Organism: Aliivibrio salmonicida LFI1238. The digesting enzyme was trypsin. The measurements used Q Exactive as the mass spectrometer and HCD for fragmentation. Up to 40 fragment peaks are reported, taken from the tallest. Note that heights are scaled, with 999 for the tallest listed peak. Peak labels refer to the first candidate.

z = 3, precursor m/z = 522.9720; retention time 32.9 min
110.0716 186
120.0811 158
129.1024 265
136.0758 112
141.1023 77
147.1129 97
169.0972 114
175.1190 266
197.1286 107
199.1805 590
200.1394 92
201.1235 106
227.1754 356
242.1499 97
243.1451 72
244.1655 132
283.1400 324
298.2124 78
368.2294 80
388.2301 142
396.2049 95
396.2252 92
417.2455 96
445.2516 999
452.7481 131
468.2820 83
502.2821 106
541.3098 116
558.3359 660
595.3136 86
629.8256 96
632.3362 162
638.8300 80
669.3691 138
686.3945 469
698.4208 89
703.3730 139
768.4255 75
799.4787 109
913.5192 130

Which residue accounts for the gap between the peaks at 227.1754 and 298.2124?
The spacing of 71.0370 matches alanine (A), whose residue mass is 71.0371.

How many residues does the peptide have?
16 amino acid residues.

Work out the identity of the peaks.
445.25 y5; 558.34 y6; 199.18 a2; 686.39 y7; 227.18 b2; 283.14 internal PAN; 175.12 y1; 388.23 y4; 669.37 y7-NH3; 913.52 y9; 541.31 y11++; 169.10 internal PA; 799.48 y8; 242.15 internal IQ; 396.23 internal PANI; 468.28 b5-H2O; 298.21 b3; 141.10 internal PA-CO; 768.43 b8

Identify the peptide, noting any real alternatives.
LLASTPANIQIGGGVR
Assignment confidence: very high, 99%

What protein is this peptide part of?
1-(5-phosphoribosyl)-5-[(5-phosphoribosylamino)methylideneamino] imidazole-4-carboxamide isomerase (hisA, B6EJ92), residues 68 to 83.